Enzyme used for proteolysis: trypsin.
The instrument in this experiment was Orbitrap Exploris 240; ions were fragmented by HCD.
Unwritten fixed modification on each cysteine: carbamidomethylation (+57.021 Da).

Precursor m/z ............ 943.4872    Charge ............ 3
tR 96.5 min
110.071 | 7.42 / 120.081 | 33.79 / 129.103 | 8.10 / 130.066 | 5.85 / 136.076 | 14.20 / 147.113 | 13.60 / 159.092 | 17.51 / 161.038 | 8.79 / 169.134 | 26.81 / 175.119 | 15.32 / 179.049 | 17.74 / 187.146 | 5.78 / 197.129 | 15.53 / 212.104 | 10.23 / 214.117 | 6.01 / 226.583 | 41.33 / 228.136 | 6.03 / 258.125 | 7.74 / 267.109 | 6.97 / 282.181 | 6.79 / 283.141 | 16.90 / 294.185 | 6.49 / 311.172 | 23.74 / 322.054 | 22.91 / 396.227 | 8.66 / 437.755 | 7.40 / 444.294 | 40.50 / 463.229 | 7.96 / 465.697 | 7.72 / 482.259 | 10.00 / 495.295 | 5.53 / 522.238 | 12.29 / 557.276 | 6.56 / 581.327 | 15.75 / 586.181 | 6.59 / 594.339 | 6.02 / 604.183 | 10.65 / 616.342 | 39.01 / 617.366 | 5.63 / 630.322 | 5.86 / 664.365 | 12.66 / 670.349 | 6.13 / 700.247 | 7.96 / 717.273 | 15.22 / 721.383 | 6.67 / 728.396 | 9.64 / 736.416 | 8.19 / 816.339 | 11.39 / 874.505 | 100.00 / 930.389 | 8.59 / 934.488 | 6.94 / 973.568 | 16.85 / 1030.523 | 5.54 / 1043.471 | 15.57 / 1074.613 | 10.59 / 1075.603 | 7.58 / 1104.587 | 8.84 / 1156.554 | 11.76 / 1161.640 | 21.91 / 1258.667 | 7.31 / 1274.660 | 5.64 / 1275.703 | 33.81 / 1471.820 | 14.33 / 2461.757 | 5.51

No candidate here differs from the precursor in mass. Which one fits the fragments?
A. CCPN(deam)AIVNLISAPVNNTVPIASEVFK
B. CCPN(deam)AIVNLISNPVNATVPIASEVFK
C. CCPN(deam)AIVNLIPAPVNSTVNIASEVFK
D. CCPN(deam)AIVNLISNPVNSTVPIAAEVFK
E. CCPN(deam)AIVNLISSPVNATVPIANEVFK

The answer is CCPN(deam)AIVNLISNPVNSTVPIAAEVFK, option D. How many b and y ions does each candidate match? 10 for A, 15 for B, 9 for C, 19 for D and 9 for E.

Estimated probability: 0.95
Explained peaks: 120.081 = immonium F; 129.103 = y1-H2O; 147.113 = y1; 197.129 = y3++; 212.104 = NP internal; 214.117 = VN internal; 228.136 = NL internal; 282.181 = PIA internal; 294.185 = y2; 311.172 = NPV internal; 437.755 = y8++; 482.259 = PIAAE internal; 581.327 = y11++; 586.181 = b5-H2O; 604.183 = b5; 664.365 = y6; 700.247 = b6-NH3; 717.273 = b6; 736.416 = y14++; 816.339 = b7; 874.505 = y8; 930.389 = b8; 973.568 = y9; 1043.471 = b9; 1074.613 = y10; 1156.554 = b10; 1161.640 = y11; 1258.667 = y12-NH3; 1275.703 = y12; 1471.820 = y14